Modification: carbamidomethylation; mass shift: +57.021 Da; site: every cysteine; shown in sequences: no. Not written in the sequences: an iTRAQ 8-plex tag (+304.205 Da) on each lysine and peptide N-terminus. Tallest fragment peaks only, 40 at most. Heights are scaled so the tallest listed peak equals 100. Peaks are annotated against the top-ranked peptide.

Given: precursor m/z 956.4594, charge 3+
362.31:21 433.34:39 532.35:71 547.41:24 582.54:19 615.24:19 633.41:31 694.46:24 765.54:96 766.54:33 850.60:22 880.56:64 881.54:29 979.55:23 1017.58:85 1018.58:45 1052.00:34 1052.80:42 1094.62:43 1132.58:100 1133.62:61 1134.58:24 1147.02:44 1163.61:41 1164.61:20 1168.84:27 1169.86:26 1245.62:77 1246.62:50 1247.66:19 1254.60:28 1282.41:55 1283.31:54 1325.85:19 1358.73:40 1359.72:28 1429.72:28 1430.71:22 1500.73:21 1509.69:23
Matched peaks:
* 547.41 = y4+
* 694.46 = y5+
* 765.54 = y6+
* 880.56 = y7+
* 1017.58 = y8+
* 1132.58 = y9+
* 1245.62 = y10+
* 1358.73 = y11+
* 1429.72 = y12+
* 1500.73 = y13+
* 1168.84 = y20++
* 362.31 = b1+
* 433.34 = b2+
* 532.35 = b3+
* 633.41 = b4+
* 850.60 = b6+
* 979.55 = b7+
* 1094.62 = b8+
* 1254.60 = b9+
* 1509.69 = b12+
* 1052.00 = b17++
* 766.54 = y6+ 13C
* 881.54 = y7+ 13C
* 1018.58 = y8+ 13C
* 1133.62 = y9+ 13C
* 1246.62 = y10+ 13C
* 1359.72 = y11+ 13C
* 1430.71 = y12+ 13C
Sequences that fit:
* GAVTGCEDCLAALLDHDAFVLCR - secure, 99%
Modifications: only the fixed ones; Calculated mass: 2866.3719 Da; Explained intensity: 76%; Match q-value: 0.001; Neutral mass: 2866.356 Da; Order taken from the database: G5-C6, V20-R23

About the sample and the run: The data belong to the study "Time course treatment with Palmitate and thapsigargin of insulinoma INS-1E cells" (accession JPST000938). Sampled organism(s): Rattus rattus. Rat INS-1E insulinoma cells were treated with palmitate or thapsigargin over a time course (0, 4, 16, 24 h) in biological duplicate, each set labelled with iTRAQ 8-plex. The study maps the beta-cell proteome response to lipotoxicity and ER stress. Conditions of this sample: material: INS-1E insulinoma cells; strain: INS-1E. Protease for the digest: trypsin. Peptides were fragmented with CID and the spectra were recorded on LTQ Orbitrap Velos. Fragment m/z values are accurate only to about 0.5.